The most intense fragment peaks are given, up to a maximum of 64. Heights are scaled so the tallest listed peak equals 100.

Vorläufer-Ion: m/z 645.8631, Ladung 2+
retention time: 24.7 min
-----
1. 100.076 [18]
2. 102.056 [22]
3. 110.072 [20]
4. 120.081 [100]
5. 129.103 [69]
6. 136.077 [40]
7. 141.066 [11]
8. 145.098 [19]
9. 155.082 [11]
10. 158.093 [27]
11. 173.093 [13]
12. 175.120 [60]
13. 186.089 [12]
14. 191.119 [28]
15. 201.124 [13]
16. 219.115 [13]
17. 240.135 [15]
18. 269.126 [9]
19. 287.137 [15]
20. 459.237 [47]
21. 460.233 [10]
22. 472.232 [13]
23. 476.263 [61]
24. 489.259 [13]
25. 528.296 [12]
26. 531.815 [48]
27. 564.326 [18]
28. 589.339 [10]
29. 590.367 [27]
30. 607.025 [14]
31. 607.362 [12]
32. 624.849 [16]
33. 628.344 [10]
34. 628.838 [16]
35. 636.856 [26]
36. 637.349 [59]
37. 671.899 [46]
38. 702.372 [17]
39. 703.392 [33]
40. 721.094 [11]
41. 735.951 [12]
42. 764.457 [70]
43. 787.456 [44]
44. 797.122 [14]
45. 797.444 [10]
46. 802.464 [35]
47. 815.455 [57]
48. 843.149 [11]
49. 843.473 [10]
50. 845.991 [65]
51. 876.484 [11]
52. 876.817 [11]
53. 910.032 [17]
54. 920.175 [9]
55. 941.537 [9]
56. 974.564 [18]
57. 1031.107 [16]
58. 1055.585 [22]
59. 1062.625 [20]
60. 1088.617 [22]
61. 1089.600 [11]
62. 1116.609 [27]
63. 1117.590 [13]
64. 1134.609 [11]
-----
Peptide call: FANRVNIPGFR (very high, 99%)
Source protein: Trigger factor (tig, A0A8S0Y1G2); Observed mass: 1289.712 Da; Stretches of unproven order: F1-A2, N3-R4, P8-F10
Assignments:
-----
1. 100.076 [18] [?]
2. 102.056 [22] [?]
3. 110.072 [20] [?]
4. 120.081 [100] [F immonium]
5. 129.103 [69] [?]
6. 136.077 [40] [?]
7. 141.066 [11] [?]
8. 145.098 [19] [?]
9. 155.082 [11] [int PG]
10. 158.093 [27] [y1-NH3]
11. 173.093 [13] [?]
12. 175.120 [60] [y1]
13. 186.089 [12] [int AN]
14. 191.119 [28] [a2]
15. 201.124 [13] [?]
16. 219.115 [13] [b2]
17. 240.135 [15] [?]
18. 269.126 [9] [?]
19. 287.137 [15] [?]
20. 459.237 [47] [y4-NH3]
21. 460.233 [10] [?]
22. 472.232 [13] [b4-NH3]
23. 476.263 [61] [y4]
24. 489.259 [13] [b4]
25. 528.296 [12] [y9-NH3^2+]
26. 531.815 [48] [?]
27. 564.326 [18] [?]
28. 589.339 [10] [?]
29. 590.367 [27] [?]
30. 607.025 [14] [?]
31. 607.362 [12] [?]
32. 624.849 [16] [?]
33. 628.344 [10] [?]
34. 628.838 [16] [?]
35. 636.856 [26] [parent-H2O^2+]
36. 637.349 [59] [parent-NH3^2+]
37. 671.899 [46] [?]
38. 702.372 [17] [b6]
39. 703.392 [33] [y6]
40. 721.094 [11] [?]
41. 735.951 [12] [?]
42. 764.457 [70] [?]
43. 787.456 [44] [a7]
44. 797.122 [14] [?]
45. 797.444 [10] [b7-H2O]
46. 802.464 [35] [y7]
47. 815.455 [57] [b7]
48. 843.149 [11] [?]
49. 843.473 [10] [?]
50. 845.991 [65] [?]
51. 876.484 [11] [?]
52. 876.817 [11] [?]
53. 910.032 [17] [?]
54. 920.175 [9] [?]
55. 941.537 [9] [y8-NH3]
56. 974.564 [18] [?]
57. 1031.107 [16] [?]
58. 1055.585 [22] [y9-NH3]
59. 1062.625 [20] [?]
60. 1088.617 [22] [?]
61. 1089.600 [11] [?]
62. 1116.609 [27] [b10]
63. 1117.590 [13] [?]
64. 1134.609 [11] [?]
-----

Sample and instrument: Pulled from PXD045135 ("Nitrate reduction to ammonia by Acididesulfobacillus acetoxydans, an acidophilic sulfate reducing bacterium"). The origin of the sample is Acididesulfobacillus acetoxydans. Recorded for this sample: strain: DSM 29876; material: cells; medium: anoxic basal medium with glycerol and yeast extract; time: mid-exponential phase; treatment: sulfate as electron acceptor (20 mM sulfate). The sample was digested using trypsin. MS instrument: Orbitrap Exploris 480 | fragmentation: HCD.